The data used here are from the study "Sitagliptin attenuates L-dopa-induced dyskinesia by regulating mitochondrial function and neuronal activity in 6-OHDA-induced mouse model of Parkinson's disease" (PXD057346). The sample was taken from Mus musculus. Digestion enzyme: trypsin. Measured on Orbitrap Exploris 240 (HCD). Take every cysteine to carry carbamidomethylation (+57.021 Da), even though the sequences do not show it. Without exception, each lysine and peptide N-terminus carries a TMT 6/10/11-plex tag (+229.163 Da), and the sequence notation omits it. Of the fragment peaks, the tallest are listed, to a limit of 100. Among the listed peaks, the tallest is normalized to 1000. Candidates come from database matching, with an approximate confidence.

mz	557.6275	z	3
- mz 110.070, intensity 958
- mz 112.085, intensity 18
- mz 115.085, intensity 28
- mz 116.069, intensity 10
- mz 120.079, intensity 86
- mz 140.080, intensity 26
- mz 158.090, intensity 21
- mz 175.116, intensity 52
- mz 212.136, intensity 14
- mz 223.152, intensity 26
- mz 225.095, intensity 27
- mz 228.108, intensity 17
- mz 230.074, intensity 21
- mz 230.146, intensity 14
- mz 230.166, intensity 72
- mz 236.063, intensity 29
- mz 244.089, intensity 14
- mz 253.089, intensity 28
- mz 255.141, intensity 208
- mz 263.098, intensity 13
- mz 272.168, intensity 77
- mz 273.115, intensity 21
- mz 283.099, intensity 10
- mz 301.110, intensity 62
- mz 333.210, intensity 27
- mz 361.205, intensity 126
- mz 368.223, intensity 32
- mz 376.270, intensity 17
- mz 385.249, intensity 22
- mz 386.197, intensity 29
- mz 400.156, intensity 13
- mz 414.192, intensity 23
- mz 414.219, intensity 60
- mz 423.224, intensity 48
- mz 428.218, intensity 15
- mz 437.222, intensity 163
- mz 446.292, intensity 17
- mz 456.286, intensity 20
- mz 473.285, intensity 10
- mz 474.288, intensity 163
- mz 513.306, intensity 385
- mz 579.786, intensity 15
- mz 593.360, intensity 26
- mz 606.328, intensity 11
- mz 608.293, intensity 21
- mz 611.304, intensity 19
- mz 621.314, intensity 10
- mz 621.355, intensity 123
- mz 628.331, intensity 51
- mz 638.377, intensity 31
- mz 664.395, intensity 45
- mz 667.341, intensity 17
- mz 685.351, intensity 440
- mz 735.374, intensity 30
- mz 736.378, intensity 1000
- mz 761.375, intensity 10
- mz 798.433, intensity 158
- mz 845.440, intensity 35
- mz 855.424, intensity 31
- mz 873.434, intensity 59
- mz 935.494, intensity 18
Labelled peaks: 175.116 y(1), 272.168 y(2), 385.249 y(3), 456.286 y(4), 513.306 y(5), 628.331 y(6), 685.351 y(7), 798.433 y(8), 935.494 y(9), 361.205 b(1), 474.288 b(2), 621.355 b(3), 736.378 b(4), 873.434 b(5), 437.222 b(5)^2+, 579.786 b(8)^2+, 608.293 b(9)^2+, 158.090 y(1)-NH3, 255.141 y(2)-NH3, 368.223 y(3)-NH3, 611.304 y(6)-NH3, 667.341 y(7)-H2O, 855.424 b(5)-H2O, 428.218 b(5)-H2O^2+, 333.210 a(1), 446.292 a(2), 593.360 a(3), 845.440 a(5), 225.095 int. N[Deamidated]H-CO, 230.074 int. GDG, 244.089 int. DGA, 253.089 int. N[Deamidated]H, 263.098 int. FN[Deamidated], 301.110 int. GDGA, 400.156 int. FN[Deamidated]H, 110.070 H immonium, 112.085 R-NH3 immonium, 120.079 F immonium, 230.166 intact tag
Assignment: MLFN[Deamidated]HIGDGALPR - high, 99%
Chemical formula: C72[13C]4H120N19[15N]O20S
Explained intensity: 90%
Cleavages seen: 12 of 12
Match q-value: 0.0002
Taxon: Mus musculus
Precursor neutral mass: 1669.861 Da